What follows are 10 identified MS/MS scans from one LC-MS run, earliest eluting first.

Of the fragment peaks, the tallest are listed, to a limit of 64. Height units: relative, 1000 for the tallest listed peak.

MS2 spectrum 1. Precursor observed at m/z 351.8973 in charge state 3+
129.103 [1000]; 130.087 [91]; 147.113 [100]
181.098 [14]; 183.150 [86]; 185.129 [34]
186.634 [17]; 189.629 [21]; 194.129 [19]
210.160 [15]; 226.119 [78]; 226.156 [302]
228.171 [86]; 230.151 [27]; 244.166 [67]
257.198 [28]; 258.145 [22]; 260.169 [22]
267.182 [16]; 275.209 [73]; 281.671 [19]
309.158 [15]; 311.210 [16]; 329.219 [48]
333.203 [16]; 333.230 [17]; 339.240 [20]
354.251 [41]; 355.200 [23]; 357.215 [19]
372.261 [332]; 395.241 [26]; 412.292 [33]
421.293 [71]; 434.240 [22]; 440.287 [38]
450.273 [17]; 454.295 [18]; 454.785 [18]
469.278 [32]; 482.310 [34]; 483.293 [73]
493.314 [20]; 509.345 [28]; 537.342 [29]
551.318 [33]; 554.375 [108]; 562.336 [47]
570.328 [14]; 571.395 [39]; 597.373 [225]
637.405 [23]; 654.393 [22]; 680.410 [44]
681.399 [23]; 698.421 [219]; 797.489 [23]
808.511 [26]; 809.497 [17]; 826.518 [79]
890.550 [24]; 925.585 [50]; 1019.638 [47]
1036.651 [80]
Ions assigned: 147.11 y1, 275.21 y2, 372.26 y3, 186.63 y3++, 597.37 y5, 698.42 y6, 826.52 y7, 925.59 y8, 228.17 b2, 454.30 b8++, 129.10 y1-H2O, 130.09 y1-NH3, 257.20 y2-H2O, 354.25 y3-H2O, 482.31 y4-H2O, 483.29 y4-NH3, 680.41 y6-H2O, 681.40 y6-NH3, 808.51 y7-H2O, 809.50 y7-NH3, 454.79 y8-NH3++, 210.16 b2-H2O, 339.24 b3-NH3, 440.29 b4-NH3, 537.34 b5-NH3, 333.20 b6-NH3++, 890.55 b8-NH3, 226.12 int. PQ, 226.16 int. PK, 230.15 int. KT, 311.21 int. VKT-H2O, 329.22 int. VKT
Candidate: KVKTPQPKK
Est. probability: 0.99
Error: -0.5 ppm; From protein: Histone H1.3 (H1-3, P16402)

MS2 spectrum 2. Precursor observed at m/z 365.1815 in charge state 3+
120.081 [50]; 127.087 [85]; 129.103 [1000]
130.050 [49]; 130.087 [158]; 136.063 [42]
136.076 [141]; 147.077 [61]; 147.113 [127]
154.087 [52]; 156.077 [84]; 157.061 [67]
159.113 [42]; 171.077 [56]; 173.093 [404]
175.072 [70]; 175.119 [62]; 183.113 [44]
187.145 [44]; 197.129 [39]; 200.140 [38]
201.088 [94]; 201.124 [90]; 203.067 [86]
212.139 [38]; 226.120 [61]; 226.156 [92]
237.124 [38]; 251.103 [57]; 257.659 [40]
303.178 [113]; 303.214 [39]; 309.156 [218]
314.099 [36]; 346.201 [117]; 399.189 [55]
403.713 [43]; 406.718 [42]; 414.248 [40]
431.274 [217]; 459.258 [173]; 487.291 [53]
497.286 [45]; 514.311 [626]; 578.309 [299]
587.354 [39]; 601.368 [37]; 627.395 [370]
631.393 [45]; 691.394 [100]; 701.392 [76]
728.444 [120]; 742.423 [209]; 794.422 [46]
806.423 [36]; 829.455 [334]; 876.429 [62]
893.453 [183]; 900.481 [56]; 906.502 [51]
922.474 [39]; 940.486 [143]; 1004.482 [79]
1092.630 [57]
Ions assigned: 147.08 y1, 303.18 y2, 431.27 y3, 578.31 y4, 691.39 y5, 346.20 y5++, 806.42 y6, 403.71 y6++, 893.45 y7, 201.09 b2, 130.05 y1-NH3, 414.25 y3-NH3, 514.31 y4-CH4SO, 627.40 y5-CH4SO, 742.42 y6-CH4SO, 829.46 y7-CH4SO, 876.43 y7-NH3, 1004.48 y8-H2O, 173.09 a2
Candidate: AESDIM(ox)KRQ
Est. probability: 0.99
Error: -0.6 ppm

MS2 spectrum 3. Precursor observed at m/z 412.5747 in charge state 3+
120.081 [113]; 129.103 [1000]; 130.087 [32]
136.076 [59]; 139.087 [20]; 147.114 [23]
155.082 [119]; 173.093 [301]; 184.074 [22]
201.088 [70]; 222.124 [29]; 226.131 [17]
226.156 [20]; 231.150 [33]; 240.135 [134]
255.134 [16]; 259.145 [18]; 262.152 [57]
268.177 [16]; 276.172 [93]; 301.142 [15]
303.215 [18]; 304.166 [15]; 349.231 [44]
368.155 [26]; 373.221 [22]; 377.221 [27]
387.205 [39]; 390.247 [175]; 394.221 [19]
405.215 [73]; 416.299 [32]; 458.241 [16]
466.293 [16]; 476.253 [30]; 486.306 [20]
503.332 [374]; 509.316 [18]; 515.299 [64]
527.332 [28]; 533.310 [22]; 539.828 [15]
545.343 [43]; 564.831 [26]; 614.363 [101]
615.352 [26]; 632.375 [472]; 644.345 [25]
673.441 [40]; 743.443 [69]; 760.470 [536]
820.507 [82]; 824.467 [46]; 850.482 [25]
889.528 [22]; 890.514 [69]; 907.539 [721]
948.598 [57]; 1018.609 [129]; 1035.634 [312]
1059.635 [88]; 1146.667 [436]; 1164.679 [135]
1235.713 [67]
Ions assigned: 262.15 y2, 390.25 y3, 503.33 y4, 632.38 y5, 760.47 y6, 907.54 y7, 1035.63 y8, 1164.68 y9, 201.09 b2, 476.25 b4, 373.22 y3-NH3, 486.31 y4-NH3, 614.36 y5-H2O, 615.35 y5-NH3, 743.44 y6-NH3, 889.53 y7-H2O, 890.51 y7-NH3, 1018.61 y8-NH3, 509.32 y8-H2O++, 1146.67 y9-H2O, 458.24 b4-H2O, 173.09 a2, 1235.71 p, 276.17 int. KF, 387.21 int. EKF-H2O, 405.22 int. EKF, 527.33 int. ELKR, 533.31 int. EKFK, 120.08 immonium F
Candidate: AEKFKELKRS
Est. probability: 0.99
Error: -0.9 ppm; From protein: Ribosomal RNA processing protein 36 homolog (RRP36, Q96EU6)

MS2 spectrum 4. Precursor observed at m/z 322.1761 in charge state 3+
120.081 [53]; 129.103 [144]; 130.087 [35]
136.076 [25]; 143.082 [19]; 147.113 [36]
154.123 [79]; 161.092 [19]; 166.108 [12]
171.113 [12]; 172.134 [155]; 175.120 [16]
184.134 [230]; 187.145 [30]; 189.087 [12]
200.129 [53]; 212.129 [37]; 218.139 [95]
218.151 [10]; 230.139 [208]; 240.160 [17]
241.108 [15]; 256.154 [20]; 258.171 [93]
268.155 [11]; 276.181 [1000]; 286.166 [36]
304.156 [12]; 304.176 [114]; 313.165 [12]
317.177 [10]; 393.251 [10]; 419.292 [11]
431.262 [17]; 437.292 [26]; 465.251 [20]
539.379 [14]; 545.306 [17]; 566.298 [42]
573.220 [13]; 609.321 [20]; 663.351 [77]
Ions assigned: 147.11 y1, 465.25 y4, 566.30 y5, 663.35 y6, 189.09 b2, 129.10 y1-H2O, 130.09 y1-NH3, 161.09 a2
Candidate: STLPTCSKK
Est. probability: 0.90
Error: +0.6 ppm; From protein: Nucleolar protein 58 (NOP58, Q9Y2X3)

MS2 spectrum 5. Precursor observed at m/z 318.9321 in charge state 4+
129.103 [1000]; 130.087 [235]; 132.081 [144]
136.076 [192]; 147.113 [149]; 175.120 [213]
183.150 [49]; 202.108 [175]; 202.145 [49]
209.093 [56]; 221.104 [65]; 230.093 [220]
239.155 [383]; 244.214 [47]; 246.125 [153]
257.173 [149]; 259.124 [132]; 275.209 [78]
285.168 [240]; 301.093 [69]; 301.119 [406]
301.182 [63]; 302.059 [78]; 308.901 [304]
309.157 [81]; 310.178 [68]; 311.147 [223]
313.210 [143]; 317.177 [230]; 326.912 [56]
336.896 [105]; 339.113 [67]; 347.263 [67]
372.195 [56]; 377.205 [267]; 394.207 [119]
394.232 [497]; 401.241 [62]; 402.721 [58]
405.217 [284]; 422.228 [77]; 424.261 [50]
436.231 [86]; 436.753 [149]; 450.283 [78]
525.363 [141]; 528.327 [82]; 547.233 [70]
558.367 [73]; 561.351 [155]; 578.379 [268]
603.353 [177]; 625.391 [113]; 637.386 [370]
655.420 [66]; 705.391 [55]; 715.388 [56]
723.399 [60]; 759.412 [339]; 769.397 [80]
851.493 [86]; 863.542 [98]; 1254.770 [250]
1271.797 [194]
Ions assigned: 147.11 y1, 275.21 y2, 578.38 y4, 851.49 y6, 285.17 b2, 422.23 b3, 129.10 y1-H2O, 130.09 y1-NH3, 561.35 y4-NH3, 246.13 b4-H2O++, 257.17 a2, 394.23 a3
Candidate: RQHSWFRKK
Est. probability: 0.99
Error: -0.5 ppm; From protein: Serine/threonine-protein kinase STK11 (STK11, Q15831)

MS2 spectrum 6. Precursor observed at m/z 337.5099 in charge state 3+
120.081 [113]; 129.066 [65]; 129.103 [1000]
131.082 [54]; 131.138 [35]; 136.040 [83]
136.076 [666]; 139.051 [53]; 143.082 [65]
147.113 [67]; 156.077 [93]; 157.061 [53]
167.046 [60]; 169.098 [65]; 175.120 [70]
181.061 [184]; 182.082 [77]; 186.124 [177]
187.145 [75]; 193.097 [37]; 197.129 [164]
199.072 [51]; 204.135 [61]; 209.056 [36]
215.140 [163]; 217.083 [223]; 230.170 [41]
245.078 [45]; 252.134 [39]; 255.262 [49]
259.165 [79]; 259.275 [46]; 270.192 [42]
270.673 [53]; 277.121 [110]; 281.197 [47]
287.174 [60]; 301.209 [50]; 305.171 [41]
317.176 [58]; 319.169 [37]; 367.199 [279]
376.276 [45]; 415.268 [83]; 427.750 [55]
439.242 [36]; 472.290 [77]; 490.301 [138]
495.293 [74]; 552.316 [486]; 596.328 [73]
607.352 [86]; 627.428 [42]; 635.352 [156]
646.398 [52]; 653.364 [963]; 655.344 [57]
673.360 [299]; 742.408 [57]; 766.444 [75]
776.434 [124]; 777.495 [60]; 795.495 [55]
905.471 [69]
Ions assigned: 182.08 y1, 367.20 y3, 495.29 y4, 552.32 y5, 653.36 y6, 766.44 y7, 245.08 b2, 635.35 y6-H2O, 439.24 y8-H2O++, 217.08 a2, 287.17 int. TGK, 415.27 int. TGKK, 136.08 immonium Y
Candidate: DEITGKKGY
Est. probability: 0.99
Error: -0.2 ppm; From protein: MORC family CW-type zinc finger protein 3 (MORC3, Q14149)

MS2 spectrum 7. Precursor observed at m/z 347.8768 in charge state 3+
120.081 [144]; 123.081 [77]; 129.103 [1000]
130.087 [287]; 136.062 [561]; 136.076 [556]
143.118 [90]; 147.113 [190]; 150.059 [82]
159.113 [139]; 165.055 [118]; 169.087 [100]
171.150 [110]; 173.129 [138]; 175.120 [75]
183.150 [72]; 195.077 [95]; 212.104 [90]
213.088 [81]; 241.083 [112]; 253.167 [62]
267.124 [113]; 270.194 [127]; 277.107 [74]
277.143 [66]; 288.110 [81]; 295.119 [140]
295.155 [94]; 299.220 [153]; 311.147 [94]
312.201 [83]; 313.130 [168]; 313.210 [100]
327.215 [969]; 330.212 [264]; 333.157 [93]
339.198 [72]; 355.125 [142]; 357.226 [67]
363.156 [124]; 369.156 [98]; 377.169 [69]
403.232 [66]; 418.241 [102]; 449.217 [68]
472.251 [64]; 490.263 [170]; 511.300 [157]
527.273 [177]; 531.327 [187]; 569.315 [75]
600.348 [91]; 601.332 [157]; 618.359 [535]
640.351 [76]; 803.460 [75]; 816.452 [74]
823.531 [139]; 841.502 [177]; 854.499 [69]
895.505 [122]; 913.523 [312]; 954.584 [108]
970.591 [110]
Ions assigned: 147.11 y1, 418.24 y3, 531.33 y4, 618.36 y5, 270.19 b2, 327.22 b3, 511.30 b5, 895.51 b8, 129.10 y1-H2O, 130.09 y1-NH3, 600.35 y5-H2O, 601.33 y5-NH3, 253.17 b2-NH3, 299.22 a3, 357.23 int. SLR, 472.25 int. SLRD
Candidate: RLGPSLRDK
Est. probability: 0.99
Error: -0.5 ppm; From protein: Peroxisome proliferator-activated receptor gamma coactivator-related protein 1 (PPRC1, Q5VV67)

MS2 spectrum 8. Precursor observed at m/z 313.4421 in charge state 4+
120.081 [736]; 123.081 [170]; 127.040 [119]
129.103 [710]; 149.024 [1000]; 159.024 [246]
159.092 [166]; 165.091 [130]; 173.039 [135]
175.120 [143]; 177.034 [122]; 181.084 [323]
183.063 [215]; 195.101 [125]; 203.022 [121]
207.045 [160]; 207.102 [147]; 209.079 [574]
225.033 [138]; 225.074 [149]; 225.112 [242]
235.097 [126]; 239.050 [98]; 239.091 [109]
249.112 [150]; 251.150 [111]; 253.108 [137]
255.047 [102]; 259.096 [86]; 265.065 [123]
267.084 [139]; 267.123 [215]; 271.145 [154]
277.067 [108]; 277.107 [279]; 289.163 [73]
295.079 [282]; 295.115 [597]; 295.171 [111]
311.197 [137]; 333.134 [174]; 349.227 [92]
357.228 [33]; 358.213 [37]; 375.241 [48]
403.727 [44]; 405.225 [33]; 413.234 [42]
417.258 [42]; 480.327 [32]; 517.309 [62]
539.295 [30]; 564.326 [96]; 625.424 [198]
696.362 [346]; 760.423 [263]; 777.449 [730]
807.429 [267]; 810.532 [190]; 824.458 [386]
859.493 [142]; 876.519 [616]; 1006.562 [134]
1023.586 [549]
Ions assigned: 175.12 y1, 289.16 y2, 417.26 y3, 564.33 y4, 777.45 y6, 876.52 y7, 1023.59 y8, 375.24 b3, 760.42 y6-NH3, 859.49 y7-NH3, 1006.56 y8-NH3, 357.23 b3-H2O, 358.21 b3-NH3, 120.08 immonium F
Candidate: KVFVGRFKNR
Est. probability: 0.99
Error: -1.2 ppm; From protein: Polyadenylate-binding protein 4-like (PABPC4L, P0CB38)

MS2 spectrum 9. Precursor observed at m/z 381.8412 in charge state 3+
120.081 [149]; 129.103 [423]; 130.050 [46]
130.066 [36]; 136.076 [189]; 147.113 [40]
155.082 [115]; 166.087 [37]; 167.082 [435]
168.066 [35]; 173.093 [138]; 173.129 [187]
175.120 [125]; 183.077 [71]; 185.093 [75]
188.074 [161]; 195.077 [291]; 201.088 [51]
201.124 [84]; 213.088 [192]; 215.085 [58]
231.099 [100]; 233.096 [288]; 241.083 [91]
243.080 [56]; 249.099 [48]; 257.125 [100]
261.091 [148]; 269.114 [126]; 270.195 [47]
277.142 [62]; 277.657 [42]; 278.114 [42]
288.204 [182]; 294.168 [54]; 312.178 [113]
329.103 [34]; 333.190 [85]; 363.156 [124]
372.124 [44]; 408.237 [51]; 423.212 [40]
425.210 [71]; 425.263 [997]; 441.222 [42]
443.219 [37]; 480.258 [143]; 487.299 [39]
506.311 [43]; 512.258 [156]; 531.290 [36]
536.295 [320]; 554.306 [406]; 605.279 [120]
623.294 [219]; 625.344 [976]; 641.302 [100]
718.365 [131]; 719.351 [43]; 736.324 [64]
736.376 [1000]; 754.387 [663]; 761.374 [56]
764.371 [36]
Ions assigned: 288.20 y2, 425.26 y3, 554.31 y4, 277.66 y4++, 625.34 y5, 754.39 y6, 443.22 y7++, 270.20 y2-H2O, 408.24 y3-NH3, 536.30 y4-H2O, 736.38 y6-H2O, 241.08 b2-H2O, 372.12 b3-H2O, 231.10 a2, 173.09 int. EA-CO, 183.08 int. EA-H2O, 201.09 int. EA, 233.10 int. EM-CO, 243.08 int. EM-H2O, 261.09 int. EM, 294.17 int. HR, 423.21 int. EHR
Candidate: EEMEAEHRL
Est. probability: 0.99
Error: -0.7 ppm; From protein: DNA polymerase delta catalytic subunit (POLD1, P28340)

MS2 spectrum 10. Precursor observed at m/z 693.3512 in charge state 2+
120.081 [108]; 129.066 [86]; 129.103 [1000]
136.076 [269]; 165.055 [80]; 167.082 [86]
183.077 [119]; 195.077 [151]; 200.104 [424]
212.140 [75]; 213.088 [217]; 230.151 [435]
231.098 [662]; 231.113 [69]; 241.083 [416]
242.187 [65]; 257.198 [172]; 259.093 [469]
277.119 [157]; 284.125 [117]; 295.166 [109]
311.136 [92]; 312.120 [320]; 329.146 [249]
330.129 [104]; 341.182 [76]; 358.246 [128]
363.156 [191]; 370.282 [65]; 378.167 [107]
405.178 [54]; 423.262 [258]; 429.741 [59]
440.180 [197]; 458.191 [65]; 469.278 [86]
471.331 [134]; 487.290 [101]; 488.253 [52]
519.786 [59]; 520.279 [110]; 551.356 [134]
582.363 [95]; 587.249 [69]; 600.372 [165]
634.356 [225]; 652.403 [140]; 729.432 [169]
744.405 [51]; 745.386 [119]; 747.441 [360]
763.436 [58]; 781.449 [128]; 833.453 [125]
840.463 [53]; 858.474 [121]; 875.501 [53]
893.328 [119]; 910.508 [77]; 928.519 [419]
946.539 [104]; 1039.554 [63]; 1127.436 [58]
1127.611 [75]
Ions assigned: 295.17 y2, 423.26 y3, 551.36 y4, 652.40 y5, 781.45 y6, 928.52 y7, 1127.61 y9, 259.09 b2, 330.13 b3, 458.19 b4, 763.44 y6-H2O, 910.51 y7-H2O, 1039.55 y8-NH3, 519.79 y8-H2O++, 520.28 y8-NH3++, 241.08 b2-H2O, 312.12 b3-H2O, 440.18 b4-H2O, 587.25 b5-H2O, 231.10 a2, 311.14 int. EAQ-H2O, 329.15 int. EAQ, 358.25 int. TKK, 370.28 int. KKL, 378.17 int. FET, 405.18 int. QFE, 471.33 int. TKKL, 487.29 int. ETKK, 120.08 immonium F, 136.08 immonium Y
Candidate: EEAQFETKKLY
Est. probability: 0.99
Error: +0.3 ppm; From protein: Selenoprotein F (SELENOF, O60613)

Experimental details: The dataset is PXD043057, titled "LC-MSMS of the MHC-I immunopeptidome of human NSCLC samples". The origin of the sample is Homo sapiens. Recorded for this sample: material: lung tumor tissue; clinical group: non-small cell lung carcinoma; extract: MHC class I immunoprecipitation (W6/32), eluted peptides. The experiment did not involve protease digestion of the sample. Instrument = orbitrap.